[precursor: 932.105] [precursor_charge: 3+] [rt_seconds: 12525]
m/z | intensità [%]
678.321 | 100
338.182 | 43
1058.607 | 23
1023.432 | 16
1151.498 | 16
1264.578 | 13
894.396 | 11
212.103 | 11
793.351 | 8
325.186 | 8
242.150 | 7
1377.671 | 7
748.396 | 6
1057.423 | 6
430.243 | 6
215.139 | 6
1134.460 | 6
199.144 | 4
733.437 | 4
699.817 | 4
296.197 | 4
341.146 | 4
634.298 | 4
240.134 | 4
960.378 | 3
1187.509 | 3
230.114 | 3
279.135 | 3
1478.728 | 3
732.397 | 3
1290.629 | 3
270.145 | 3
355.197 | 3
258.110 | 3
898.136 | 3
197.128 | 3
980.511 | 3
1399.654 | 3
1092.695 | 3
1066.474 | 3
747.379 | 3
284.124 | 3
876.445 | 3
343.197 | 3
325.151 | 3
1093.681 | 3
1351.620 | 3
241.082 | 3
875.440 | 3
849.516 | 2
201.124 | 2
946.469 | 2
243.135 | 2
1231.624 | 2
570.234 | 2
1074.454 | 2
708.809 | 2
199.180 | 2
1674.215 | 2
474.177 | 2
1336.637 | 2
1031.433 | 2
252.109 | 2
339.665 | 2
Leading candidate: GNLGMNC[Carbamidomethyl]QQALQTLIQETDPGADYR as its M+1 isotope (highly likely)
Intensity explained: 68%
From protein: Golgi apparatus protein 1 (GLG1, Q92896)
Location: 474-498
Organism: Homo sapiens
Precursor neutral mass: 2793.293 Da (M+1 peak)
Residues the ladder does not order: G1-A10, P20-D23, Y24-R25
Fragment annotation:
197.128: int(TL-18)
212.103: int(QT-18)
215.139: int(TL)
230.114: int(QT)
242.150: int(LQ)
258.110: int(QE)
325.151: b4-17
325.186: int(LQT-18)
338.182: y2
339.665: y6^2
341.146: int(DPGA)
343.197: int(LQT)
570.234: b6-17
678.321: y6
793.351: y7
894.396: y8
1023.432: y9
1057.423: b10-17
1074.454: b10
1134.460: y10-17
1151.498: y10
1187.509: b11
1264.578: y11
1377.671: y12
1478.728: y13

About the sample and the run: Sample: Homo sapiens. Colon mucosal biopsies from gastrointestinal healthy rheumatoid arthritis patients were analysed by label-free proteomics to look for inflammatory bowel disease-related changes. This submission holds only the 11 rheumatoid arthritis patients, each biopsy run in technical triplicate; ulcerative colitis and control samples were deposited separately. Sample conditions: material: colon mucosa biopsy; clinical group: rheumatoid arthritis, gastrointestinal healthy; method: label-free LC-MS/MS, Q Exactive Plus, positive DDA. The proteins underwent trypsin digestion. Peptides were fragmented with HCD.